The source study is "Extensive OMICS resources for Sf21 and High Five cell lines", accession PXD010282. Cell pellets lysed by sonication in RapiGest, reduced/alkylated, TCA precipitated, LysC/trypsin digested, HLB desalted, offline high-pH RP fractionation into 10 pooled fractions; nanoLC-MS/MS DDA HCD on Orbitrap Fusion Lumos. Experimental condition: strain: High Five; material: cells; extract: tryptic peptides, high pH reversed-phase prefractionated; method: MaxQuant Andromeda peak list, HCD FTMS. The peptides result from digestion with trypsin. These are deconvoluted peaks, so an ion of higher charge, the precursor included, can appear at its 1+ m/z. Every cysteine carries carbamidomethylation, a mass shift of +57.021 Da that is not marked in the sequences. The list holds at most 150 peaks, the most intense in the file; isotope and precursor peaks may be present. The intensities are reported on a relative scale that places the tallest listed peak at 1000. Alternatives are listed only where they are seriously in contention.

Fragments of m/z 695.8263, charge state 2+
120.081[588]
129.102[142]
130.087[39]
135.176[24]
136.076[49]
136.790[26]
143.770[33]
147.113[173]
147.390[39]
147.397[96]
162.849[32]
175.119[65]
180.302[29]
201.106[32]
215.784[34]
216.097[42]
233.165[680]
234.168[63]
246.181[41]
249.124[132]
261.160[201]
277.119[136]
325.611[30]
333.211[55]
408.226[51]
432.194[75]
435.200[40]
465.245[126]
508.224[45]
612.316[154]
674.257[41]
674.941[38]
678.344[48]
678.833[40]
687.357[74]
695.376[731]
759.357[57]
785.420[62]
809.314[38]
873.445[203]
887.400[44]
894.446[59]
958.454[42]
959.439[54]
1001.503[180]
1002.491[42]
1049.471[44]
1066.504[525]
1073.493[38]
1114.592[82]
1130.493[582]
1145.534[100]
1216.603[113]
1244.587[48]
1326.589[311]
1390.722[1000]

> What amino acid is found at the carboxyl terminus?
Lysine, K.

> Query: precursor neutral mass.
1389.638 Da, found by subtracting 1.00728 from the m/z and multiplying the difference by 2.

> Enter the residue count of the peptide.
It has 12 residues.

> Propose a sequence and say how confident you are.
FLGDAQM(+15.99)FGNFK
ID confidence: almost certain

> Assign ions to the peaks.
{"120.08": "immonium F", "129.10": "y1-H2O", "130.09": "y1-NH3", "147.11": "y1", "233.17": "a2", "234.17": "a2 isotope", "261.16": "b2", "408.23": "y3", "465.25": "y4", "612.32": "y5", "759.36": "y6", "887.40": "y7", "894.45": "y8-CH4SO", "958.45": "y8", "1066.50": "y10-CH4SO", "1073.49": "y9", "1130.49": "y10"}

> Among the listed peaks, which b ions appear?
b2.